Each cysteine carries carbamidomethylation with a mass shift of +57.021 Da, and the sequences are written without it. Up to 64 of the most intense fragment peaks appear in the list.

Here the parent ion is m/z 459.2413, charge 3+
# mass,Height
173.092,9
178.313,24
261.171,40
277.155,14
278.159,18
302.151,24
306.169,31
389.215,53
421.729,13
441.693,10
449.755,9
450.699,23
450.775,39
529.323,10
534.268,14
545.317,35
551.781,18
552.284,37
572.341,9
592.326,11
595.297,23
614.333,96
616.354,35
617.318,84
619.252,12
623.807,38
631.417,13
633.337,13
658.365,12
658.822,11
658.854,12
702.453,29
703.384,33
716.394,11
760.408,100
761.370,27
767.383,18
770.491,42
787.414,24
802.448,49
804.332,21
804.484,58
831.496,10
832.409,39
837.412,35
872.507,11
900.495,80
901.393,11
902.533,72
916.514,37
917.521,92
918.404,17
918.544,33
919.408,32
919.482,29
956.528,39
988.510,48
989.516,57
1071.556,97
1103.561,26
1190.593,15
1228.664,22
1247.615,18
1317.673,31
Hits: {"LGSNRASGVPDRF": 0.99}
Error: +1.2 ppm
Explained intensity: 46%
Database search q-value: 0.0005
From protein: Immunoglobulin kappa variable 2D-28 (IGKV2D-28, P01615)
Residues: 75-87
Protein's organism: Homo sapiens
Neutral mass: 1374.702 Da
Order taken from the database: none
Marked peaks: {"z2": 306.17, "c4": 389.22, "b9^2": 421.73, "y4": 534.27, "c5": 545.32, "z10^2": 551.78, "z11^2": 595.30, "c12^2": 614.33, "c6": 616.35, "z5": 617.32, "z12^2": 623.81, "y5": 633.34, "c7": 703.38, "c8": 760.41, "z7": 761.37, "z8": 832.41, "c10": 956.53, "z9": 988.51, "z9+H": 989.52, "c11": 1071.56, "z10+H": 1103.56, "z11+H": 1190.59, "z12+H": 1247.62}

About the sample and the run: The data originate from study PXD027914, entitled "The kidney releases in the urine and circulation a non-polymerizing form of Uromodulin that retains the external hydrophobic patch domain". Source species: Homo sapiens. Sample conditions: method: Orbitrap Fusion Lumos, chymotrypsin digest, EThcD. Digest: chymotrypsin. The data were collected using EThcD fragmentation.